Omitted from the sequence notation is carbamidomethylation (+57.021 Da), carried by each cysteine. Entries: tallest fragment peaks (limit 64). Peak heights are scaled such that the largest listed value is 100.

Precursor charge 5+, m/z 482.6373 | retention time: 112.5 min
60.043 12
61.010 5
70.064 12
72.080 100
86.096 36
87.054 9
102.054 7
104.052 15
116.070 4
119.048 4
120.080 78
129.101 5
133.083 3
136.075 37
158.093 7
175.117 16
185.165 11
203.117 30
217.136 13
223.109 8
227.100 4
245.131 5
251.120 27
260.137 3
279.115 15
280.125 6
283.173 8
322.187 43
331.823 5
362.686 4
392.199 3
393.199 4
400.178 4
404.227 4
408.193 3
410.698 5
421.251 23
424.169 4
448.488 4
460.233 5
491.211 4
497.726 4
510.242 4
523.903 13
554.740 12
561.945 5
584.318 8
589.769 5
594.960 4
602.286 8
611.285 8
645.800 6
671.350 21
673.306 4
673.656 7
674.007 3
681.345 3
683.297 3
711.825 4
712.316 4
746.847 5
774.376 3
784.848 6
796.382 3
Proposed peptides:
1) FMLVDDKLPELDNVASYVFR plus a calcium ion in place of two protons (+37.947 Da), site not determined (prob. 90%)
Protein match: ABC transporter (HFX_1477, I3R4M5)
Position in protein: 143-162
Species: Haloferax mediterranei
Neutral mass: 2408.150 Da
Peak assignments:
60.043 12 imm S
61.010 5 unassigned
70.064 12 imm P
72.080 100 imm V
86.096 36 imm L/I
87.054 9 unassigned
102.054 7 imm E
104.052 15 imm M
116.070 4 unassigned
119.048 4 unassigned
120.080 78 imm F
129.101 5 unassigned
133.083 3 unassigned
136.075 37 imm Y
158.093 7 y1-NH3
175.117 16 y1
185.165 11 unassigned
203.117 30 unassigned
217.136 13 int ML-CO
223.109 8 unassigned
227.100 4 unassigned
245.131 5 int ML
251.120 27 a2
260.137 3 unassigned
279.115 15 b2
280.125 6 unassigned
283.173 8 unassigned
322.187 43 y2
331.823 5 unassigned
362.686 4 unassigned
392.199 3 b3
393.199 4 unassigned
400.178 4 unassigned
404.227 4 y3-NH3
408.193 3 unassigned
410.698 5 unassigned
421.251 23 y3
424.169 4 unassigned
448.488 4 unassigned
460.233 5 unassigned
491.211 4 unassigned
497.726 4 unassigned
510.242 4 unassigned
523.903 13 unassigned
554.740 12 y9++
561.945 5 unassigned
584.318 8 y4
589.769 5 unassigned
594.960 4 unassigned
602.286 8 unassigned
611.285 8 y10++
645.800 6 unassigned
671.350 21 y5
673.306 4 unassigned
673.656 7 unassigned
674.007 3 unassigned
681.345 3 unassigned
683.297 3 unassigned
711.825 4 unassigned
712.316 4 unassigned
746.847 5 unassigned
774.376 3 unassigned
784.848 6 b13++
796.382 3 unassigned

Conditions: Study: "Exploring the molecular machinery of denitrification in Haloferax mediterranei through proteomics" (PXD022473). Species of origin: Haloferax mediterranei ATCC 33500. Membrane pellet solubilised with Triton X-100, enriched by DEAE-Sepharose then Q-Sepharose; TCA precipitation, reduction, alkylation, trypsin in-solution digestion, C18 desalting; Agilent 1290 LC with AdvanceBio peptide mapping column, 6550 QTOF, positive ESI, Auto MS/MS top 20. Digestion was done with trypsin. Dissociation method: CID.